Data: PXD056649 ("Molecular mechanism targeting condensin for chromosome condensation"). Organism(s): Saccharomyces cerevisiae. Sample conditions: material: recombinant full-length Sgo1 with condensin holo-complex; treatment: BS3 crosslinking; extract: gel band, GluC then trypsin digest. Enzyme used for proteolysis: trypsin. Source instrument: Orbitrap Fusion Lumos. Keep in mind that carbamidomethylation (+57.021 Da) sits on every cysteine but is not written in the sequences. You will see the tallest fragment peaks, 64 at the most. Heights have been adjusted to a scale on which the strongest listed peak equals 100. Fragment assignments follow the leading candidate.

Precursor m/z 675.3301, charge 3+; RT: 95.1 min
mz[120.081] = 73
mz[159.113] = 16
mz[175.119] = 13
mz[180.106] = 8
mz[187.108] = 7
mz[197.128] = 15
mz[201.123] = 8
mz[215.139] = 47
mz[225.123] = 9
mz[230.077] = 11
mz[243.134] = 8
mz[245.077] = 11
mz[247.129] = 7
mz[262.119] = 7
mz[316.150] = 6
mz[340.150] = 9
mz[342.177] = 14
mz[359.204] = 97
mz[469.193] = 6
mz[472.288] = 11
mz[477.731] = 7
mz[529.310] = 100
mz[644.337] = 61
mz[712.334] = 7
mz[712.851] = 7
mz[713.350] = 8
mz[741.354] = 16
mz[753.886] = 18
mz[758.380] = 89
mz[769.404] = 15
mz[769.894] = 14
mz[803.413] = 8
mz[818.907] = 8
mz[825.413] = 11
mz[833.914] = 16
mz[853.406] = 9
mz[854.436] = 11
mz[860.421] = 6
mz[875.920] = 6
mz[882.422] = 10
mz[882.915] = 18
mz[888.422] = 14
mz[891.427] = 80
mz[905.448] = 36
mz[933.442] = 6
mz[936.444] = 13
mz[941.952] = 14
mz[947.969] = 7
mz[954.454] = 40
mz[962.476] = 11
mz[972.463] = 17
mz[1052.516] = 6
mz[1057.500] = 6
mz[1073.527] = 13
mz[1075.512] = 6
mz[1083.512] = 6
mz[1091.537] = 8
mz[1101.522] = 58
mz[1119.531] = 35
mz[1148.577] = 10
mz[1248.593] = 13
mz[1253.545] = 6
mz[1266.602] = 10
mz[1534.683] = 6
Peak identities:
175.12: y(1)
359.20: y(3)
180.11: y(3)++
472.29: y(4)
529.31: y(5)
644.34: y(6)
758.38: y(7)
905.45: y(8)
1052.52: y(9)
712.85: y(12)++
833.91: y(14)++
891.43: y(15)++
947.97: y(16)++
243.13: b(2)
972.46: b(8)
1119.53: b(9)
1266.60: b(10)
342.18: y(3)-NH3
741.35: y(7)-NH3
888.42: y(8)-NH3
882.42: y(15)-H2O++
882.92: y(15)-NH3++
225.12: b(2)-H2O
340.15: b(3)-H2O
469.19: b(4)-H2O
853.41: b(7)-H2O
954.45: b(8)-H2O
477.73: b(8)-H2O++
1101.52: b(9)-H2O
1248.59: b(10)-H2O
1534.68: b(13)-H2O
215.14: a(2)
1091.54: a(9)
230.08: int(ND)
245.08: int(DE)
262.12: int(FN)
120.08: immonium F
713.35: y(12)++ M+1
Peptide matches:
1) ELDELRDTFFNDGLPSR | 99%
Molecular formula: C88H134N24O31
Monoisotopic mass: 2022.9647 Da
Mass error: +1.9 ppm
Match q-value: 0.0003
Taxon: Saccharomyces cerevisiae
Residues whose order the peaks leave open: E4-L5, R6-T8, P15-S16